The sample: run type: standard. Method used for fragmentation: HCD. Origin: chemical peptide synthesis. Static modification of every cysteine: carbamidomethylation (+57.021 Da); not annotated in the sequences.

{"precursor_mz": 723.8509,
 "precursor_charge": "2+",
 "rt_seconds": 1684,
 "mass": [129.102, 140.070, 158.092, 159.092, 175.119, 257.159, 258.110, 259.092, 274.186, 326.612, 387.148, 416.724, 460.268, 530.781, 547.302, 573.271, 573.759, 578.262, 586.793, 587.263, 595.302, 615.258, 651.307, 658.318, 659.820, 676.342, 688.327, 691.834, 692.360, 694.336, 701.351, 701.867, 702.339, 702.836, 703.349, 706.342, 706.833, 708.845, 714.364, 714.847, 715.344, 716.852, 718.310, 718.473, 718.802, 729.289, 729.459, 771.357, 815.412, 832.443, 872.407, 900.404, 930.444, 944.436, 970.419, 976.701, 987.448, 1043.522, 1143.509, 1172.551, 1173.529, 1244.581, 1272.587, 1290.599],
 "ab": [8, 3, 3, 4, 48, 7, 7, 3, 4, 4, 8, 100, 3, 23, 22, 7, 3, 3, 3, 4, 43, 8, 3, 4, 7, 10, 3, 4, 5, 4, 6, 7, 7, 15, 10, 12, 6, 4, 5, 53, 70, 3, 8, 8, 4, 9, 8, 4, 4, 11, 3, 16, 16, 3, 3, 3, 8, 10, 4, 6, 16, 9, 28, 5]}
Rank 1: AGEELDRESWVR, probability 99%
Elemental formula: C61H95N19O22
Calculated monoisotopic mass: 1445.6899 Da
Error: -1.8 ppm
Intensity explained: 76%
Bonds covered: 10 of 11
Neutral mass: 1445.687 Da
Peak annotations: 158.092 (y_1-NH3), 159.092 (immonium W), 175.119 (y_1), 257.159 (y_2-NH3), 258.110 (b_3), 259.092 (internal EE), 274.186 (y_2), 387.148 (b_4), 416.724 (y_6^2+), 460.268 (y_3), 530.781 (y_8^2+), 547.302 (y_4), 578.262 (b_10-H2O^2+), 586.793 (y_9-NH3^2+), 587.263 (b_10^2+), 595.302 (y_9^2+), 615.258 (b_6), 651.307 (y_10-NH3^2+), 658.318 (y_5-H2O), 659.820 (y_10^2+), 676.342 (y_5), 688.327 (y_11^2+), 714.847 (prec-H2O^2+), 715.344 (prec-NH3^2+), 771.357 (b_7), 815.412 (y_6-NH3), 832.443 (y_6), 872.407 (a_8), 900.404 (b_8), 930.444 (y_7-NH3), 970.419 (b_9-NH3), 987.448 (b_9), 1043.522 (y_8-NH3), 1172.551 (y_9-NH3), 1173.529 (b_10), 1272.587 (b_11)